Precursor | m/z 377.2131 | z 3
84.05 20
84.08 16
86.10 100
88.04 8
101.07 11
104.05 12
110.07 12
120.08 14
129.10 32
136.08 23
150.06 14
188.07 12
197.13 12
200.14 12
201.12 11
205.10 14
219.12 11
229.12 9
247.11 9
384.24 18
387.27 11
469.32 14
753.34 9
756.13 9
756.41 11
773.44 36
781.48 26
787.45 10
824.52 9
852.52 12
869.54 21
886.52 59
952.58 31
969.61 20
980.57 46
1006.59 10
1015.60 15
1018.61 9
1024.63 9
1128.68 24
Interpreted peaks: 84.05 immonium Q-NH3 | 86.10 immonium L/I | 101.07 immonium Q | 104.05 immonium M | 150.06 y1 | 384.24 b3 | 781.48 b6 | 824.52 a7 | 852.52 b7 | 952.58 a8 | 980.57 b8
Matches:
* LRNLQRAQM (confidence 98%)
Elemental formula: C46H84N18O13S; Theoretical neutral mass: 1128.6186 Da; Explained intensity: 39%; Bond coverage: 4 of 8; Protein match: Transcription factor HES-1 (HES1, Q14469); Observed mass: 1128.617 Da

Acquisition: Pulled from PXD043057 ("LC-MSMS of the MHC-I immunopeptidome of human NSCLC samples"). Sample: Homo sapiens. Digestion protocol: none (no protease). Spectrometer: orbitrap.